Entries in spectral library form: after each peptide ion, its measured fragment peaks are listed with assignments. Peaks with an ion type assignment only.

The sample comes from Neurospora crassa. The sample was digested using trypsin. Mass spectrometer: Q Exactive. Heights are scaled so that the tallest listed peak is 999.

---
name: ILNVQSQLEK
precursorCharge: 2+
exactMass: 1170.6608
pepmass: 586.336
ions:
  101.071: 108  # immonium Q
  101.108: 27  # immonium K
  129.102: 999  # y1-H2O
  130.086: 71  # y1-NH3
  147.113: 130  # y1
  199.180: 587  # a2
  227.175: 228  # b2
  258.142: 41  # y2-H2O
  276.154: 32  # y2
  329.182: 26  # SQL internal
  341.218: 127  # b3
  342.176: 26  # NVQ internal
  344.155: 55  # QSQ internal
  389.239: 108  # y3
  500.278: 46  # y4-NH3
  517.293: 34  # y4
  604.330: 186  # y5
  714.373: 25  # y6-H2O
  715.357: 73  # y6-NH3
  732.390: 140  # y6
  831.450: 107  # y7
  928.466: 25  # y8-NH3
  945.495: 260  # y8
  1058.581: 32  # y9
Certainty: 99%

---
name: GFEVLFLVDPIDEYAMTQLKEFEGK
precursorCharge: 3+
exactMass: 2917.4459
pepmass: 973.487
ions:
  120.081: 999  # immonium F
  129.102: 406  # y1-H2O
  130.086: 89  # y1-NH3
  136.076: 379  # immonium Y
  147.113: 172  # y1
  177.102: 753  # a2
  183.149: 290  # PI-CO internal
  185.092: 71  # DP-CO internal
  185.165: 190  # VL-CO internal
  201.124: 206  # EV-CO internal
  204.134: 285  # y2
  205.097: 943  # b2
  211.144: 155  # PI internal
  213.086: 91  # DP internal
  213.159: 208  # VL internal
  229.118: 229  # EV internal
  233.165: 431  # LF-CO internal
  242.149: 89  # QL internal
  261.160: 542  # LF internal
  326.171: 446  # DPI internal
  328.187: 158  # LVD internal
  334.139: 804  # b3
  360.226: 87  # VLF internal
  374.243: 70  # LFL internal
  433.209: 214  # b4
  455.214: 198  # PIDE internal
  609.291: 82  # y5
  693.357: 128  # b6
  737.377: 161  # y6
  850.455: 79  # y7
  949.947: 199  # y16++
  1079.558: 184  # y9
  1210.597: 157  # y10
  1281.633: 180  # y11
  1444.695: 69  # y12
Certainty: 99%

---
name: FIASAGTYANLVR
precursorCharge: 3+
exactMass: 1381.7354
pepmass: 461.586
ions:
  120.081: 901  # immonium F
  131.081: 95  # AS-CO internal
  136.076: 999  # immonium Y
  141.066: 74  # AS-H2O internal
  158.092: 73  # y1-NH3
  159.076: 117  # AS internal
  175.119: 391  # y1
  185.129: 48  # IA internal
  185.165: 109  # LV-CO internal
  186.088: 64  # AN internal
  200.139: 981  # NL-CO internal
  207.112: 110  # YA-CO internal
  213.160: 53  # LV internal
  228.134: 184  # NL internal
  233.165: 405  # a2
  235.108: 57  # YA internal
  257.161: 74  # y2-NH3
  261.160: 117  # b2
  274.187: 156  # y2
  299.172: 60  # ANL internal
  387.270: 114  # y3
  484.290: 104  # y4-NH3
  501.315: 365  # y4
  555.322: 66  # y5-NH3
  572.351: 413  # y5
  735.414: 162  # y6
  893.475: 50  # y8
Certainty: 99%

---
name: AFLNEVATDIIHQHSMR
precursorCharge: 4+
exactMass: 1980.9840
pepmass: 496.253
ions:
  102.055: 71  # immonium E
  110.071: 240  # immonium H
  120.081: 999  # immonium F
  143.118: 36  # VA-CO internal
  171.112: 31  # VA internal
  175.118: 209  # y1
  191.118: 570  # a2
  200.139: 58  # LN-CO internal
  201.123: 560  # EV-CO internal
  211.107: 61  # EV-H2O internal
  216.097: 86  # NE-CO internal
  217.082: 51  # TD internal
  219.112: 247  # b2
  226.082: 63  # NE-H2O internal
  228.134: 188  # LN internal
  229.118: 132  # EV internal
  233.165: 144  # FL-CO internal
  244.092: 151  # NE internal
  251.149: 75  # IH internal
  261.159: 69  # FL internal
  266.124: 66  # HQ internal
  270.108: 90  # ATD-H2O internal
  288.118: 130  # ATD internal
  330.165: 73  # TDI internal
  343.159: 73  # NEV internal
  357.176: 80  # LNE internal
  393.186: 120  # y3
  398.188: 224  # y6++
  401.203: 83  # EVAT internal
  454.728: 119  # y7++
  511.270: 112  # y8++
  530.251: 253  # y4
  568.784: 80  # y9++
  575.278: 83  # b5
  619.309: 137  # y10++
  641.279: 57  # y5-NH3
  646.320: 57  # y11-NH3++
  654.820: 84  # y11++
  655.325: 94  # y11++ M+1
  658.307: 339  # y5
  795.365: 474  # y6
  908.452: 174  # y7
  1021.520: 33  # y8
  1136.547: 56  # y9
Certainty: 99%